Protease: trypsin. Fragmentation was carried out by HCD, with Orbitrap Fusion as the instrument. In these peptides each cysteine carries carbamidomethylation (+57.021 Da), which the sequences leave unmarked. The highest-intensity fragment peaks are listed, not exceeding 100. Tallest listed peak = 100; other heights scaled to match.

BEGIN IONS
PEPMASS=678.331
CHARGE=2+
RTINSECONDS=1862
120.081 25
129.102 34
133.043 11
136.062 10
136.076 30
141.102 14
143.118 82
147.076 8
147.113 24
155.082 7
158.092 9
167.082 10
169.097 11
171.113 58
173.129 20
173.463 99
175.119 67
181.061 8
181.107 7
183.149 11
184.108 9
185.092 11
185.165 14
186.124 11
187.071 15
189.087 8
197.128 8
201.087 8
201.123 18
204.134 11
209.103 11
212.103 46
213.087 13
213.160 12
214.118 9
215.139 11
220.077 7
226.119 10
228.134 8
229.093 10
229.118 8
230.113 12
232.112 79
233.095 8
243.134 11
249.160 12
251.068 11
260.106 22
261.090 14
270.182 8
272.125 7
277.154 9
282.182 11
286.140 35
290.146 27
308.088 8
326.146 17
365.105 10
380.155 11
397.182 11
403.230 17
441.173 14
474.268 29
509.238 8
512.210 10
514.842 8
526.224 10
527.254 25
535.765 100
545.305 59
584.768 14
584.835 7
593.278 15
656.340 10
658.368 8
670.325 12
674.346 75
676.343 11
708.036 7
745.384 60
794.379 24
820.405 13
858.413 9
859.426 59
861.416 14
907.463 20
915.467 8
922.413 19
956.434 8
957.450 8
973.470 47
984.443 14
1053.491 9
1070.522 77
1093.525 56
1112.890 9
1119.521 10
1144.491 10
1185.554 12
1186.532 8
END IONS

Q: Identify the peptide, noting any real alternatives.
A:
  GLDPNNAQ(+0.98)AAIDR, 0.99

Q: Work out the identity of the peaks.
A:
143.118: a(2)
158.092: y(1)-NH3
171.113: b(2)
175.119: y(1)
184.108: internal-PN-CO
185.092: internal-DP-CO
201.087: internal-AQ(+0.98)
201.123: internal-LD-CO
212.103: internal-PN
213.087: internal-DP
229.093: internal-NN
229.118: internal-LD
272.125: internal-AQ(+0.98)A
286.140: b(3)
290.146: y(2)
326.146: internal-PNN
397.182: internal-PNNA
403.230: y(3)
441.173: internal-DPNN
474.268: y(4)
526.224: internal-PNNAQ(+0.98)
527.254: y(10)-NH3(2+)
535.765: y(10)(2+)
545.305: y(5)
584.768: y(11)-NH3(2+)
593.278: y(11)(2+)
656.340: y(6)-H2O
674.346: y(6)
745.384: y(7)
859.426: y(8)
956.434: y(9)-NH3
973.470: y(9)
1053.491: y(10)-NH3
1070.522: y(10)
1185.554: y(11)

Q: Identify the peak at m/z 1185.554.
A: The peak at m/z 1185.554 is the ion y(11), which here means the last 11 residues (DPNNAQAAIDR), charge 1+.

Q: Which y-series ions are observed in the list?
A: y1, y2, y3, y4, y5, y6, y7, y8, y9, y10 and y11.